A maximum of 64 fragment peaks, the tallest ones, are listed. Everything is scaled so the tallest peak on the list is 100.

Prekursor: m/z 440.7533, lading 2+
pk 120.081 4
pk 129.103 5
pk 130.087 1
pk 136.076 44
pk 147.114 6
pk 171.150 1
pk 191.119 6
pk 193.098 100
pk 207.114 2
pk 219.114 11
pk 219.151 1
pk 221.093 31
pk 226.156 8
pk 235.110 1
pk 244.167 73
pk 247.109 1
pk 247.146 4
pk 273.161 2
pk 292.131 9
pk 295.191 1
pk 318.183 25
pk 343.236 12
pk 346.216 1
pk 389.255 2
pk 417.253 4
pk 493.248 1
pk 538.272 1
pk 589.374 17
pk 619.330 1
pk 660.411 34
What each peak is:
y1+ +K	147.114
y2+ +P	244.167
y3+ +V	343.236
y5+ +FV	589.374
y5++	295.191
y6+ +A	660.411
b2+ +GY	221.093
b3+ +A	292.131
b5+ +FV	538.272
y1-H2O+	129.103
y1-NH3+	130.087
y2-H2O+	226.156
b6-H2O+	619.330
a2+	193.098
internal AF-CO	191.119
internal YA-CO	207.114
internal AF	219.114
internal FV-CO	219.151
internal YA	235.110
internal FV	247.146
internal AFV	318.183
internal FVV	346.216
internal AFVV	417.253
imm. F	120.081
imm. Y	136.076
Shortlist:
1) GYAFVVPK - high
Mods: none
Precursor mass error: +7.5 ppm
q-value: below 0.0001
Residues the ladder does not order: G1-Y2, F4-V5

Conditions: Experimental condition: material: cells; genotype: wild type; treatment: electron donor: methanol; dose: 20 mM; medium: sulfate basal medium with cobalt and vitamin B12; time: mid-exponential phase. Digested with trypsin. Spectra were recorded on Orbitrap Exploris 480 using HCD fragmentation.